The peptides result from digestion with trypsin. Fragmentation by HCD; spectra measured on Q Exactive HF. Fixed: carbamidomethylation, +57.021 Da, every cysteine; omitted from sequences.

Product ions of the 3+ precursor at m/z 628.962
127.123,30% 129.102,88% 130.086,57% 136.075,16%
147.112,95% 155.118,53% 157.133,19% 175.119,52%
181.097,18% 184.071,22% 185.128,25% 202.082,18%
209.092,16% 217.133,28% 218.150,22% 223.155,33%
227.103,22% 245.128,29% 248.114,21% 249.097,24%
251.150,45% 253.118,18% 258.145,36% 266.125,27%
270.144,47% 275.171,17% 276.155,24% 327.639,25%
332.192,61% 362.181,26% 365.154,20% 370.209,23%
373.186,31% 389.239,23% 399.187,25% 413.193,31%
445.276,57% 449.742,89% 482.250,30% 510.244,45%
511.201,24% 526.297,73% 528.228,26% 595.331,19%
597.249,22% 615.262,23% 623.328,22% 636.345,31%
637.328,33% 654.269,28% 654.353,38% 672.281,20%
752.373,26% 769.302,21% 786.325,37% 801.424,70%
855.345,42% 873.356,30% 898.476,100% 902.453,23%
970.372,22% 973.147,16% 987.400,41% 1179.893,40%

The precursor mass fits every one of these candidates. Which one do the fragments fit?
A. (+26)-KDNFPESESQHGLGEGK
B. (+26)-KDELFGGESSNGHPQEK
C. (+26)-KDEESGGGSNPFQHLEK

Chosen: C ((+26)-KDEESGGGSNPFQHLEK). Matched b and y ions by option: 3 for A, 5 for B and 18 for C.

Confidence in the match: strong
Peak annotations:
mz,ion
127.123,a1
129.102,y1-H2O
130.086,y1-NH3
147.112,y1
155.118,b1
184.071,int(SN-H2O)
202.082,int(SN)
217.133,int(PF-CO)
223.155,int(HL-CO)
245.128,int(PF)
251.150,int(HL)
253.118,b2-NH3
258.145,y2-H2O
266.125,int(QH)
270.144,b2
276.155,y2
327.639,b6-H2O 2+
365.154,b7 2+
373.186,int(PFQ)
389.239,y3
399.187,b3
413.193,int(FQH)
449.742,y7 2+
510.244,int(PFQH)
511.201,b4-NH3
526.297,y4
528.228,b4
597.249,b5-H2O
615.262,b5
623.328,int(PFQHL)
636.345,y5-H2O
637.328,y5-NH3
654.269,b6-H2O
654.353,y5
672.281,b6
752.373,int(PFQHLE)
769.302,b8-NH3
786.325,b8
801.424,y6
855.345,b9-H2O
873.356,b9
898.476,y7
970.372,b10-NH3
987.400,b10